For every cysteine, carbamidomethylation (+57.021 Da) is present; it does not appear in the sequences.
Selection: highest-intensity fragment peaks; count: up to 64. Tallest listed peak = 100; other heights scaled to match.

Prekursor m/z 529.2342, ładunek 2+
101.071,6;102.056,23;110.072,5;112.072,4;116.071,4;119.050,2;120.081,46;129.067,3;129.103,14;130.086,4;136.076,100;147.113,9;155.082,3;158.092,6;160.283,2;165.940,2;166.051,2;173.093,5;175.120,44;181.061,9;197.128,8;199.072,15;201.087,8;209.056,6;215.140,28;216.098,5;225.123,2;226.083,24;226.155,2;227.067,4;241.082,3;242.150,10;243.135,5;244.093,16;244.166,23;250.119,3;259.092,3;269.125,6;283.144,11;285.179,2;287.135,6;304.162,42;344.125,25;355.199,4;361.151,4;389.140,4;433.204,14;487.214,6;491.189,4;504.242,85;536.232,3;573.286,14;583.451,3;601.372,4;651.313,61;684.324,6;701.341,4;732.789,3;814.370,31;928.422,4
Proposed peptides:
1. ENYFAEER, high, 99%
Molecular formula: C46H64N12O17
Theoretical neutral mass: 1056.4512 Da
Precursor error: +2.5 ppm
Cleavages seen: 7 of 7
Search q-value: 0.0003
Protein: Glycine reductase complex selenoprotein GrdB2 (TPE_2133, S5ZPS2)
Neutral mass: 1056.454 Da
Interpreted peaks: a1+ 102.06 | imm. F 120.08 | imm. Y 136.08 | y1-NH3+ 158.09 | internal AE-CO 173.09 | y1+ 175.12 | internal AE 201.09 | a2+ 216.10 | b2-H2O+ 226.08 | b2-NH3+ 227.07 | internal EE-H2O 241.08 | b2+ 244.09 | internal EE 259.09 | y2-NH3+ 287.14 | y2+ 304.16 | y3+ 433.20 | y4-NH3+ 487.21 | y4+ 504.24 | y5+ 651.31 | y6+ 814.37 | y7+ 928.42

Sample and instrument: Conditions of this sample: organism: Treponema pedis; material: cell pellet. The sample was digested using trypsin. The mass spectrometer used for acquisition was Q Exactive.